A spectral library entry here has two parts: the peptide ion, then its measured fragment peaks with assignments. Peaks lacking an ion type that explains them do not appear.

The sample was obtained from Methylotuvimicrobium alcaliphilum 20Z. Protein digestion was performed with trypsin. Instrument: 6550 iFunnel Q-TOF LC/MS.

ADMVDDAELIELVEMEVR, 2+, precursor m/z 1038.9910
72.08  152 imm V
86.10  162 imm L/I
104.05  633 imm M
175.12  156 y1
231.12  95 MV internal
274.18  438 y2
290.11  171 a3
316.11  90 DAE internal
318.11  999 b3
330.13  121 VDD internal
346.15  106 DMV internal
389.18  198 a4
403.23  204 y3
417.18  480 b4
431.14  88 DDAE internal
532.20  247 b5
534.27  337 y4
629.22  115 b6-H2O
647.23  155 b6
663.31  693 y5
700.26  87 b7-H2O
718.27  277 b7
762.38  788 y6
764.38  350 y13-H2O^2
847.31  473 b8
875.46  354 y7
960.40  448 b9
1004.51  665 y8
1073.48  421 b10
1117.59  412 y9
1202.53  200 b11
1230.68  406 y10
1315.61  212 b12
1359.71  247 y11
1414.67  130 b13
1430.76  117 y12
Match confidence: secure, 99%